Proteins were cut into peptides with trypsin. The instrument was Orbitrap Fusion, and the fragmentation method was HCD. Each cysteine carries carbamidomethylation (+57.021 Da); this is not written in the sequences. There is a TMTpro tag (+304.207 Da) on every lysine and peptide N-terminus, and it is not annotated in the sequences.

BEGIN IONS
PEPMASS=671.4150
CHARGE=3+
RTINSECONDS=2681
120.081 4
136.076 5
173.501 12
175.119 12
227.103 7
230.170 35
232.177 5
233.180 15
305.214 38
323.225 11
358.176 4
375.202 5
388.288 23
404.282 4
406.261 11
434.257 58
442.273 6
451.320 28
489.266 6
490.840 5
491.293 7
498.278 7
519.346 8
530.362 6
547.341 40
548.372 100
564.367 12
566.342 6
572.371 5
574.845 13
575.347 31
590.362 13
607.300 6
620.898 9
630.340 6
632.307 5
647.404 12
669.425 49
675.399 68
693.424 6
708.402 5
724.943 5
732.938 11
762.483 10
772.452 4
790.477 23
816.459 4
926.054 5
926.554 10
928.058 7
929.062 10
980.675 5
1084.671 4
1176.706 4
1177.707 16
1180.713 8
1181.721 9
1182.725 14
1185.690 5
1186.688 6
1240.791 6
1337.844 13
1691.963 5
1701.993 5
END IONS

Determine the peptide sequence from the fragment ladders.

Precursor at m/z 671.4150 and 3+, hence neutral mass 2011.223 Da.

The y series is read from the C-terminus and starts from water plus a proton (19.018):
y1 451.320: +432.302 = K(+304.21)
y2 548.372: +97.052 = P
y3 980.675: +432.303 = K(+304.21)
y5 1240.791: +260.116 = a gap that may be L/I + M(+15.99), or P + Y (this step gives no order)
y6 1337.844: +97.053 = P
The gap from the last y ion to the whole peptide (MH+) is 674.39, which corresponds to an unassigned stretch

b series, read from the N-terminus, starting from a proton (1.007):
b1 434.257: +433.250 = E with the terminal +304.21
b2 547.341: +113.084 = L/I
b3 675.399: +128.058 = Q
b4 772.452: +97.053 = P

Combined: ELQP[260.116 Da]KPK. These steps give only the mass of each gap. L is written for L/I.

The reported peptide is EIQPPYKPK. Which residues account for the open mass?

260.116 Da is PY, whose residues add up to 260.116.
Total: 2011.229 Da calculated, 2011.223 Da from the precursor.

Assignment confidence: 99%
Peak annotations: imm Y at 136.076, whole tag at 305.214, int. PPY at 358.176, a(1)+ at 406.261, b(1)+ at 434.257, y(1)+ at 451.320, y(3)++ at 490.840, a(2)+ at 519.346, y(2)-H2O+ at 530.362, b(2)+ at 547.341, y(2)+ at 548.372, y(4)++ at 572.371, y(5)++ at 620.898, a(3)+ at 647.404, y(6)++ at 669.425, b(3)+ at 675.399, int. PYK at 693.424, y(7)-NH3++ at 724.943, b(7)++ at 732.938, b(4)+ at 772.452, int. PPYK at 790.477, y(3)+ at 980.675, y(5)+ at 1240.791, y(6)+ at 1337.844